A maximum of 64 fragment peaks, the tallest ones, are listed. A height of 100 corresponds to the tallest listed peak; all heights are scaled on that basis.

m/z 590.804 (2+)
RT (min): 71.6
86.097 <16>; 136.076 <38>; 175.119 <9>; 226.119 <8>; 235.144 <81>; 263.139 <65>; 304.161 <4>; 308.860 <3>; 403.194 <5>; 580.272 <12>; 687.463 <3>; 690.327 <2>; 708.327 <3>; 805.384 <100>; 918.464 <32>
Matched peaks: 175.119 = y1 +R, 304.161 = y2 +E, 580.272 = y4 +FE, 708.327 = y5 +Q, 805.384 = y6 +P, 403.194 = y6(2+), 918.464 = y7 +L, 263.139 = b2 +YV, 690.327 = y5-H2O, 235.144 = a2, 226.119 = int PQ, 86.097 = immonium L/I, 136.076 = immonium Y
Match: YVLPQFEER, probability 0.99
PTMs: none | Elemental formula: C55H81N13O16 | Theoretical neutral mass: 1179.5924 Da | Matched intensity: 99% | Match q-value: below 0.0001 | Measured neutral mass: 1179.593 Da

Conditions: The sample under study is from Microbacterium sp. Sample details: strain: Viu2A. enzyme=trypsin. Measurements were performed with Q Exactive HF as the instrument.